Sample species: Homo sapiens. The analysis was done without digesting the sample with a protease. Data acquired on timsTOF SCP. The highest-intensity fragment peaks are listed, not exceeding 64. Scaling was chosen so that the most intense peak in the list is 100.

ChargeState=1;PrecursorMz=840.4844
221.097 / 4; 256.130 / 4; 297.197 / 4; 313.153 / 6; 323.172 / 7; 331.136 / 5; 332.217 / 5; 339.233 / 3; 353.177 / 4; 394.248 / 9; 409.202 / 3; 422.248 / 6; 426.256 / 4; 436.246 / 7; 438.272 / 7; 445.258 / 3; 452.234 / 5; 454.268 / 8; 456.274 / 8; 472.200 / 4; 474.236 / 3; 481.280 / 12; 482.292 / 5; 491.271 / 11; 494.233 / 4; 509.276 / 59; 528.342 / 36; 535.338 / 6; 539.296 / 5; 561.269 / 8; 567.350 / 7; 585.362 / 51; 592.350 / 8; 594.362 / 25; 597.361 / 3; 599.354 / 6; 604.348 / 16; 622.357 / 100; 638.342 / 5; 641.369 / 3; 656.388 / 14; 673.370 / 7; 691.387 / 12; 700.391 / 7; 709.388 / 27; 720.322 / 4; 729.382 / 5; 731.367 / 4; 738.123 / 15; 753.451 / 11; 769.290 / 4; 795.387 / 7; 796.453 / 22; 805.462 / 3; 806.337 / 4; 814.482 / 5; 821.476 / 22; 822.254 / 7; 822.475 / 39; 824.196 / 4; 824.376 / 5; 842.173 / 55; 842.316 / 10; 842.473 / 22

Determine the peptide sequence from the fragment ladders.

At charge 1+, a precursor m/z of 840.4844 gives a neutral mass of 839.477 Da.

The y series is read from the C-terminus and starts from water plus a proton (19.018):
y 332.217: +313.199 = an unread stretch
y 528.342: +196.125 = a gap that may be P + V (this step gives no order)
y 585.362: +57.020 = G
y 656.388: +71.026 = A
y 753.451: +97.063 = P
Step from the last y ion to MH+: 87.03 = S

b ladder, read from the N-terminal end, beginning with a proton (1.007):
b 256.130: +255.123 = an unread stretch
b 313.153: +57.023 = G
b 509.276: +196.123 = a gap that may be P + V (this step gives no order)
b 622.357: +113.081 = L/I
b 709.388: +87.031 = S
What remains between the final b ion and the whole peptide (MH+, less water)? 113.09 = L/I

Result: SPAG<196.123>LSL, incomplete where a mass is shown. I and L are not distinguished.

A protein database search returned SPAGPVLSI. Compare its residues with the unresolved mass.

The gap of 196.123 is PV, calculated 196.121.
Whole peptide: calculated 839.475 Da, measured 839.477.

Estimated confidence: 99%
Ion assignments:
332.217	y3 +LSI
528.342	y5 +PV
585.362	y6 +G
656.388	y7 +A
753.451	y8 +P
256.130	b3 +SPA
313.153	b4 +G
509.276	b6 +PV
622.357	b7 +L
709.388	b8 +S
567.350	y6-H2O
491.271	b6-H2O
604.348	b7-H2O
691.387	b8-H2O
481.280	a6
594.362	a7
822.475	parent-H2O
323.172	internal PAGP
482.292	a6 isotope